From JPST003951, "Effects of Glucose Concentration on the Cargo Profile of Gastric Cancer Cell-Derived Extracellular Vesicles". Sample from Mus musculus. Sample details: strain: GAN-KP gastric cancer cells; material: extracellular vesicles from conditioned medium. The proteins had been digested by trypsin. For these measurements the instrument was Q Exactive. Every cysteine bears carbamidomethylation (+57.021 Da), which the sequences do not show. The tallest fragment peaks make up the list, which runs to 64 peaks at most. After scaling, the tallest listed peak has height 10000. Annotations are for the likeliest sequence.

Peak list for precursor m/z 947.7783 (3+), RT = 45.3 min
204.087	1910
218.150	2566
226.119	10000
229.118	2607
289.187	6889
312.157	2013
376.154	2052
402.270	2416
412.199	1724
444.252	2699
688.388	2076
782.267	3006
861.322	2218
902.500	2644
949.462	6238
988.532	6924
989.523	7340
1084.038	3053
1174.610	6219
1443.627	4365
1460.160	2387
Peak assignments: 218.150 is y2, 229.118 is b2, 289.187 is y3, 312.157 is b3-CH4SO, 376.154 is b3, 402.270 is y4, 412.199 is int PQW, 988.532 is y9, 1174.610 is y10
Peptide: VEM(ox)FFKDDANNDPQWSEEQLIAAK
Conf.: 90%
Matched intensity: 41%
Bond coverage: 7 of 23
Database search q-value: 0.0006
Species: Mus musculus
Neutral mass: 2840.313 Da